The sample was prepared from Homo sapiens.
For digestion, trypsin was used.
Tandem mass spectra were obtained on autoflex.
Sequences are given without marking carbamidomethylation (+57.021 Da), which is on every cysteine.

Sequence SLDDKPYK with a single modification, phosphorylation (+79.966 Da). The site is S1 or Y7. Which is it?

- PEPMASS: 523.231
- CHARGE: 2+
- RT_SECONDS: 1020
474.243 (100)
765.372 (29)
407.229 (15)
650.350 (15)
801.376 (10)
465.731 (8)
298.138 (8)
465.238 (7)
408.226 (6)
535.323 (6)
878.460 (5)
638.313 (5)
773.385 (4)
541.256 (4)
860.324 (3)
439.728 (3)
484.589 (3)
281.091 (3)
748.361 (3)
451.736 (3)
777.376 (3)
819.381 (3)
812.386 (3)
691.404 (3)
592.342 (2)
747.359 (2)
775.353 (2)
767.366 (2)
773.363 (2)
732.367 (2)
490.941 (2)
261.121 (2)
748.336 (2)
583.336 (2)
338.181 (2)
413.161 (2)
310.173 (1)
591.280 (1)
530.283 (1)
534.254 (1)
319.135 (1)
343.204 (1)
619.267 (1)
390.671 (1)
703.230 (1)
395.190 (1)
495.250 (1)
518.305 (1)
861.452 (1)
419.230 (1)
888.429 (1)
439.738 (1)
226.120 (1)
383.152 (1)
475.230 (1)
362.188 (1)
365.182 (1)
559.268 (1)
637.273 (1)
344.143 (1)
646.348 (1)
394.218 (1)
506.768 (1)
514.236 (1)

For y3 at 407.229, y5 at 650.350 and y6 at 765.372, S1 gives a match and placement on Y7 gives none. Site = S1; peptide = S(+79.97)LDDKPYK.

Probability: 0.99
Marked peaks: 261.121 = internal PY | 281.091 = b2 | 298.138 = b3-H3PO4 | 310.173 = y2 | 344.143 = internal LDD | 407.229 = y3 | 413.161 = b4-H3PO4 | 439.738 = y7(2+) | 474.243 = p-H3PO4(2+) | 514.236 = p-H2O(2+) | 518.305 = y4-NH3 | 535.323 = y4 | 541.256 = b5-H3PO4 | 638.313 = b6-H3PO4 | 650.350 = y5 | 747.359 = y6-H2O | 748.361 = y6-NH3 | 765.372 = y6 | 801.376 = b7-H3PO4 | 861.452 = y7-NH3 | 878.460 = y7